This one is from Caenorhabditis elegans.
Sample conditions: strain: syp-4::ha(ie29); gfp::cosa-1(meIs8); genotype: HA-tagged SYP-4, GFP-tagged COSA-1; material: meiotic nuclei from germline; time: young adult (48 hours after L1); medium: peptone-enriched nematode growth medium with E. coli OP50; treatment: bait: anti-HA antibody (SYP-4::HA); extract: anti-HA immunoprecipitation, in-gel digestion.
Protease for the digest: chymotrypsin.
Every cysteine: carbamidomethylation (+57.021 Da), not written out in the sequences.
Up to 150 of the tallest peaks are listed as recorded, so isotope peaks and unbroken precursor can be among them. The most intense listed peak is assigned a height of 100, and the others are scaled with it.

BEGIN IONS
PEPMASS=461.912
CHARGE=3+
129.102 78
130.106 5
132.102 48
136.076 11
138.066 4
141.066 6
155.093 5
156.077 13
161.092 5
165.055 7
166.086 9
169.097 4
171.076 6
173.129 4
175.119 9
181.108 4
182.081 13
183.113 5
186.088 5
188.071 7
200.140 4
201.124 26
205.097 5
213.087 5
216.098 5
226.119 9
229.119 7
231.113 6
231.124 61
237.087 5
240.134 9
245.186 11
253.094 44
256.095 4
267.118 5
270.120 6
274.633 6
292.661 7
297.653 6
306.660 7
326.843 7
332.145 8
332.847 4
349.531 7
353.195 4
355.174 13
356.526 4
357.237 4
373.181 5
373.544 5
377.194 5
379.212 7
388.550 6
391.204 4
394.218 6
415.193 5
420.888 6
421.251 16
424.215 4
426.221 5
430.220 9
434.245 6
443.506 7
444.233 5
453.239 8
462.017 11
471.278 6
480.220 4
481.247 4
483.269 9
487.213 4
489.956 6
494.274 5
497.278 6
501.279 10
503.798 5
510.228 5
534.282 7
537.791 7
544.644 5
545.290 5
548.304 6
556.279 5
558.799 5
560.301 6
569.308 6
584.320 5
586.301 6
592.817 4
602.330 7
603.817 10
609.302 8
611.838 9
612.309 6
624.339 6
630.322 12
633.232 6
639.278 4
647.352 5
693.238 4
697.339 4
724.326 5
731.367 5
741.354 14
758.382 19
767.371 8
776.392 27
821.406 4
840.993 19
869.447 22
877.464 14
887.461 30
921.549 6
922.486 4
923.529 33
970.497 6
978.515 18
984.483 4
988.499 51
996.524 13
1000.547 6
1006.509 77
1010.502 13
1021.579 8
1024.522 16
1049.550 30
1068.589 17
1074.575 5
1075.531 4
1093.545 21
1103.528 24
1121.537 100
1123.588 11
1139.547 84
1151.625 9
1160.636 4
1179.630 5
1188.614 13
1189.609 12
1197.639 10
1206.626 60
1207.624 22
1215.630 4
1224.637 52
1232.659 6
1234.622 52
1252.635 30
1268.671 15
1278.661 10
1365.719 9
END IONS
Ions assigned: 132.10 y1 | 240.13 y4-H2O++ | 245.19 y2 | 306.66 b5-H2O++ | 355.17 b3-H2O | 373.18 b3 | 444.23 b7++ | 483.27 b4-H2O | 494.27 internal KHDL | 497.28 y4 | 501.28 b4 | 510.23 internal EKHD | 602.33 a5 | 612.31 b5-H2O | 630.32 b5 | 741.35 b6-H2O | 869.45 b7-H2O | 887.46 b7 | 996.52 a8 | 1006.51 b8-H2O | 1024.52 b8 | 1121.54 b9-H2O | 1139.55 b9 | 1224.64 a10 | 1234.62 b10-H2O | 1252.64 b10
Hits:
* ESRKEEKHDLL: almost certain, 99%
Modified residues: none
Elemental formula: C58H98N18O21
Cleavages seen: 7 of 10
Protein: Pinin/SDK/MemA protein domain-containing protein (pnn-1, Q95ZQ5)
Taxon: Caenorhabditis elegans
Measured neutral mass: 1382.714 Da